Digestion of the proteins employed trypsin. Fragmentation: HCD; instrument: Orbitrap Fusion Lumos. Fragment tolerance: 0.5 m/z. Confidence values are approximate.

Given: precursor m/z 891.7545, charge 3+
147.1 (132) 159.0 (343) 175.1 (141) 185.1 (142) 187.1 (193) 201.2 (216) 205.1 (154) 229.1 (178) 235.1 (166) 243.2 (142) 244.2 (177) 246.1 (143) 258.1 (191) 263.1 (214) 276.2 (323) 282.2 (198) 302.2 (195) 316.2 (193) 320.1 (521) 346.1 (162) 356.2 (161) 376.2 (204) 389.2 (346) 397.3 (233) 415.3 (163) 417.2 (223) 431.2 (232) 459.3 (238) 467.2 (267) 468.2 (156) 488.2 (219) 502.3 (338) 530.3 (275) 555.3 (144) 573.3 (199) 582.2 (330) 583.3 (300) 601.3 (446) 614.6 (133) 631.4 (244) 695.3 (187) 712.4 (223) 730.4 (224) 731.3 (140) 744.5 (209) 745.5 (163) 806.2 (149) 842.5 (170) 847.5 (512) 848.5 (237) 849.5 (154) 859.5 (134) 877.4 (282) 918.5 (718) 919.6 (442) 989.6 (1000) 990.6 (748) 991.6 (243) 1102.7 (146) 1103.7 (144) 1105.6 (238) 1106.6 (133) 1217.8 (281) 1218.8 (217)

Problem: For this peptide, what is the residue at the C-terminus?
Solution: Lysine [K].

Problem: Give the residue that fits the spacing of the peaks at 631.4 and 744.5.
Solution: gap=113.1; residue=leucine or isoleucine (L/I); residue mass=113.1

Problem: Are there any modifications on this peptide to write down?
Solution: Affirmative: oxidation on M12.

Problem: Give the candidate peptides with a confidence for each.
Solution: {"EGIDWEFIDFGM(+15.99)DLAACIELIEK": "secure, 99%"}

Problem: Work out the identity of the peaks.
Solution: 147.1 is y1 | 276.2 is y2 | 389.2 is y3 | 502.3 is y4 | 631.4 is y5 | 316.2 is y5(2+) | 744.5 is y6 | 847.5 is y7 | 918.5 is y8 | 989.6 is y9 | 1102.7 is y10 | 1217.8 is y11 | 842.5 is y15(2+) | 187.1 is b2 | 415.3 is b4 | 601.3 is b5 | 730.4 is b6 | 877.4 is b7 | 1105.6 is b9 | 282.2 is b3-H2O | 397.3 is b4-H2O | 712.4 is b6-H2O | 859.5 is b7-H2O | 573.3 is a5 | 159.0 is W immonium | 848.5 is y7 isotope | 919.6 is y8 isotope | 1106.6 is b9 isotope | 1218.8 is y11 isotope